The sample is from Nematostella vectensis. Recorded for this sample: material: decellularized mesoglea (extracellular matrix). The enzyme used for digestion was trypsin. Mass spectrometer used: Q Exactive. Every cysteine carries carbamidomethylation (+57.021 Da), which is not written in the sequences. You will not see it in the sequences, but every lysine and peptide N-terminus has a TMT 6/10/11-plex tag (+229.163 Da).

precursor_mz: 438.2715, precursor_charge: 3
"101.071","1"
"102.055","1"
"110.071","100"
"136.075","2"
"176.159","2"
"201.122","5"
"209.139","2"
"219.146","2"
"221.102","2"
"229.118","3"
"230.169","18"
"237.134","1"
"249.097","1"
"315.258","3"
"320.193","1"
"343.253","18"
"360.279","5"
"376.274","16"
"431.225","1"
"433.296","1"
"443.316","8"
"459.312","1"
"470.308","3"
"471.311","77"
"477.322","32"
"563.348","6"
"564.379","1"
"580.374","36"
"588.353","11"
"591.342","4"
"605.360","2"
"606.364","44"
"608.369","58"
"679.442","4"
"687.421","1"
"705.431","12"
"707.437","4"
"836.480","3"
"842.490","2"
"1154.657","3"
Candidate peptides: {"LQHVETK": "99%"}
Chemical formula: C53[13C]8H103N13[15N]2O16; Error: +0.8 ppm; From protein: Thypedin (NEMVEDRAFT_v1g238389, A7RHW3); Organism: Nematostella vectensis; Observed mass: 1311.793 Da; Residues the ladder does not order: none
Fragment annotation:
"101.071","1" (imm. Q)
"102.055","1" (imm. E)
"110.071","100" (imm. H)
"136.075","2" (unknown)
"176.159","2" (unknown)
"201.122","5" (internal VE-CO)
"209.139","2" (internal HV-CO)
"219.146","2" (unknown)
"221.102","2" (unknown)
"229.118","3" (internal VE)
"230.169","18" (tag ion)
"237.134","1" (internal HV)
"249.097","1" (unknown)
"315.258","3" (a1)
"320.193","1" (unknown)
"343.253","18" (b1)
"360.279","5" (unknown)
"376.274","16" (y1)
"431.225","1" (unknown)
"433.296","1" (unknown)
"443.316","8" (a2)
"459.312","1" (y2-H2O)
"470.308","3" (unknown)
"471.311","77" (b2)
"477.322","32" (y2)
"563.348","6" (unknown)
"564.379","1" (unknown)
"580.374","36" (a3)
"588.353","11" (y3-H2O)
"591.342","4" (b3-NH3)
"605.360","2" (unknown)
"606.364","44" (y3)
"608.369","58" (b3)
"679.442","4" (a4)
"687.421","1" (y4-H2O)
"705.431","12" (y4)
"707.437","4" (b4)
"836.480","3" (b5)
"842.490","2" (y5)
"1154.657","3" (unknown)